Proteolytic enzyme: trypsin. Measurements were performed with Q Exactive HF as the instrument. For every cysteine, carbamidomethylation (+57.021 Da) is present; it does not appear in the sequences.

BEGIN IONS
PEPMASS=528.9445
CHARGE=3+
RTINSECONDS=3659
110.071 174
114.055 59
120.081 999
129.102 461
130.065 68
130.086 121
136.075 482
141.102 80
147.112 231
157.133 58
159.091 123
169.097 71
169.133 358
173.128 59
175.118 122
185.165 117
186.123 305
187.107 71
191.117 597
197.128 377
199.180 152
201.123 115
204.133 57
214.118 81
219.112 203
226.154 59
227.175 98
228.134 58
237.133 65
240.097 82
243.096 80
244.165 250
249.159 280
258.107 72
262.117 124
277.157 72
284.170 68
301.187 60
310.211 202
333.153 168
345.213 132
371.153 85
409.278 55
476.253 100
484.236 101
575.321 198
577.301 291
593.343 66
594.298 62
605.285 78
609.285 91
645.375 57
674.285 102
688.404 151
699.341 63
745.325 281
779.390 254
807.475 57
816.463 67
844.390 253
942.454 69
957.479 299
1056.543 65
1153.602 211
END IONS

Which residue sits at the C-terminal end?
Lysine, symbol K.

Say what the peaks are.
110.071 [Imm-H]; 120.081 [Imm-F]; 129.102 [y1-H2O]; 130.086 [y1-NH3]; 147.112 [y1]; 191.117 [a2]; 219.112 [b2]; 284.170 [y2]; 310.211 [PVL internal]; 333.153 [b3]; 409.278 [VPVL internal]; 577.301 [y10^2]; 674.285 [y5]; 745.325 [y6]; 844.390 [y7]; 957.479 [y8]; 1056.543 [y9]; 1153.602 [y10]

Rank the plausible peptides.
AFNVPVLVACETHK (99%)